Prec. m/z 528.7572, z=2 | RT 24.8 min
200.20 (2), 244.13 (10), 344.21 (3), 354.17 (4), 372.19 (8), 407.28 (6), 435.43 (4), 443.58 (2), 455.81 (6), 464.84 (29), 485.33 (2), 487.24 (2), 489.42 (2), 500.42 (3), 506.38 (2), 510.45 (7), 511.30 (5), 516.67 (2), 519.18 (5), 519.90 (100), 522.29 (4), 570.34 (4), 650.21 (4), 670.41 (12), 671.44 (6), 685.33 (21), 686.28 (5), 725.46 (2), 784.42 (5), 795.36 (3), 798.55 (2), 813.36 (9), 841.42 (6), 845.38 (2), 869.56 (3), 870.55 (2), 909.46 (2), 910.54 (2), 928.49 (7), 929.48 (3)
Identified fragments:
| m/z | ion |
|---|---|
| 244.13 | y(2) |
| 407.28 | y(3) |
| 570.34 | y(4) |
| 685.33 | y(5) |
| 784.42 | y(6) |
| 841.42 | y(7) |
| 928.49 | y(8) |
| 464.84 | y(8)++ |
| 372.19 | b(4) |
| 487.24 | b(5) |
| 650.21 | b(6) |
| 813.36 | b(7) |
| 354.17 | b(4)-H2O |
| 795.36 | b(7)-H2O |
| 344.21 | a(4) |
| 519.90 | precursor-H2O++ |
| 686.28 | y(5) 13C |
| 929.48 | y(8) 13C |
Best candidate: QSGVDYYPK
Posterior probability: 99%
Elemental formula: C48H69N11O16; Precursor mass error: +7.1 ppm; Matched intensity: 74%; Bonds covered: 7 of 8; Peptide ends: one end was not made by the enzyme; Order not shown by the fragments: P8-K9

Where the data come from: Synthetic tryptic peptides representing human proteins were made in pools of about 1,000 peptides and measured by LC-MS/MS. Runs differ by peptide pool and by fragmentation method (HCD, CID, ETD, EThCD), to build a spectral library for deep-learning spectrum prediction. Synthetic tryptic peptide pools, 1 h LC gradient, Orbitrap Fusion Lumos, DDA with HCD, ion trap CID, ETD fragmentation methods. Sample conditions: run type: standard; material: synthetic tryptic peptide pool. The data were collected using CID fragmentation. Expect fragment mass errors of up to 0.5 m/z. No biological sample was used; the peptides were synthesised.